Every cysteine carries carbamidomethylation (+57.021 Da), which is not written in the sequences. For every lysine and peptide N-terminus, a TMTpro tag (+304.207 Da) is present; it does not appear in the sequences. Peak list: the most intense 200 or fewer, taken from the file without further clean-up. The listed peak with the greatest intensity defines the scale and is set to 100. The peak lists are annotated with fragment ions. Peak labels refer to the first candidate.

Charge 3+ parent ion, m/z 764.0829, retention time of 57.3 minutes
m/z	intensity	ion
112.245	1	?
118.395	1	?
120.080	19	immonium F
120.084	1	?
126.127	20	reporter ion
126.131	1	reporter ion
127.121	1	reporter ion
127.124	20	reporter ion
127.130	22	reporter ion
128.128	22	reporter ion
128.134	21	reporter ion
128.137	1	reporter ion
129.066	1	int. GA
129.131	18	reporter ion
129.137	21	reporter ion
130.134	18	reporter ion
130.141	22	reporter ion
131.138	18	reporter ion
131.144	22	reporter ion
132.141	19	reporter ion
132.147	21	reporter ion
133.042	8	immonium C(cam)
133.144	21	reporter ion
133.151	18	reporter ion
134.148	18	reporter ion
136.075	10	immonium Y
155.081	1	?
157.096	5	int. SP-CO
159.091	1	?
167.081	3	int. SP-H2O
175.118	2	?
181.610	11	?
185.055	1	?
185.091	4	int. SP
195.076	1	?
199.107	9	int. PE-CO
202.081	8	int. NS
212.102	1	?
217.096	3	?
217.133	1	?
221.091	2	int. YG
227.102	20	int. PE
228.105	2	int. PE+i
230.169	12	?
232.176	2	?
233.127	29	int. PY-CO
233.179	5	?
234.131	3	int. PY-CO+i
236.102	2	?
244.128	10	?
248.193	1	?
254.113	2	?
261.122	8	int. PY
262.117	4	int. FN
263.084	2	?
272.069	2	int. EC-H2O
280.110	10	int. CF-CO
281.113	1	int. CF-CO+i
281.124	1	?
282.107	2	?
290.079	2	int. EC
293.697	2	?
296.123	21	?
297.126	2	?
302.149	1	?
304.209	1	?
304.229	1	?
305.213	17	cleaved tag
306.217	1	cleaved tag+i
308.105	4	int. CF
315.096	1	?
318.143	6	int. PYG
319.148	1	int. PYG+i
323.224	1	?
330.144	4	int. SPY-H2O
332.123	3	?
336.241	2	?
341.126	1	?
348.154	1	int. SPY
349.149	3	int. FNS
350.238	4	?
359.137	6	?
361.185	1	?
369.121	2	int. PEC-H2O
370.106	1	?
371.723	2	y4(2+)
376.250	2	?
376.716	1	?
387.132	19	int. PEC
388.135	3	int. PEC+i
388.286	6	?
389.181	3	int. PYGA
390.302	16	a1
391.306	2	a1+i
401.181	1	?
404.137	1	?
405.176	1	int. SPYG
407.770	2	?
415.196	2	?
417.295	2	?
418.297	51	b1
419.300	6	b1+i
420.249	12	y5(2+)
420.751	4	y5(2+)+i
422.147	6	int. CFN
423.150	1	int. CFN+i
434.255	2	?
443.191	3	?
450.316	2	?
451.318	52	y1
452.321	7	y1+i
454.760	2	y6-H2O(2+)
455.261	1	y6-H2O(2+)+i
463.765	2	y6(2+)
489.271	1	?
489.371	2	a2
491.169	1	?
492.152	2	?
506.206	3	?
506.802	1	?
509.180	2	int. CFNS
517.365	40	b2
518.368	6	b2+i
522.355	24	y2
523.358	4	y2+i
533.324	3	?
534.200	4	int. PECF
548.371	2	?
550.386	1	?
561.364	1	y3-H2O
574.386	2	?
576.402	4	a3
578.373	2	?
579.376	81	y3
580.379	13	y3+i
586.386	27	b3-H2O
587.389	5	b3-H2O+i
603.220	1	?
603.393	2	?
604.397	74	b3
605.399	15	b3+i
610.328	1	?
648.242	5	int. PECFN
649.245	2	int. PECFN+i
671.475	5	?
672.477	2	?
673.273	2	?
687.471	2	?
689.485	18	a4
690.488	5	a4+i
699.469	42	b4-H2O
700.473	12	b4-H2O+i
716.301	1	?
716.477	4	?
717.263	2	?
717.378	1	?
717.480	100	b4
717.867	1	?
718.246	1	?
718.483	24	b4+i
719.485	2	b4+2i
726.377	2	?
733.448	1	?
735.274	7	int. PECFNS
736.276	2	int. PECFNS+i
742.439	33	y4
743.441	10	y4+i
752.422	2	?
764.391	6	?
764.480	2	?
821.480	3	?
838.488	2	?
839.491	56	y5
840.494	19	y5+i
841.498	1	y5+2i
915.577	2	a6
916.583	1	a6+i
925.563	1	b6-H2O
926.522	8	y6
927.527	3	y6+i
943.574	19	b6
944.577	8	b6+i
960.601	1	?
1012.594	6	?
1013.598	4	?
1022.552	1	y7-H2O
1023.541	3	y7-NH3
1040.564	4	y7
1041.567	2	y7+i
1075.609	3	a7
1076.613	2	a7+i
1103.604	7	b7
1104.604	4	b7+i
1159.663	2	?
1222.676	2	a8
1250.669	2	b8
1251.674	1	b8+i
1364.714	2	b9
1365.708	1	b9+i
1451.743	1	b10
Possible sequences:
1. IVSLPECFNSPYGAK	0.99
Mods: only the fixed ones; Molecular formula: C92[13C]14H166N20[15N]4O29S; Monoisotopic mass: 2289.2324 Da; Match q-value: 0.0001; Precursor neutral mass: 2289.227 Da; Order not fixed by the main ion series: P5-E6

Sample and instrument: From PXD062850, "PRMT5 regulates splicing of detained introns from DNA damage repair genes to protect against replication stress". The sample was obtained from Homo sapiens. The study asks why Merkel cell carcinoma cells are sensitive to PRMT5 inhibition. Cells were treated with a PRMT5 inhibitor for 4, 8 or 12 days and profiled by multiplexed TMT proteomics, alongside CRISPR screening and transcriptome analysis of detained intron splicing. Proteolytic enzyme: trypsin. MS instrument: Orbitrap Eclipse | fragmentation: HCD.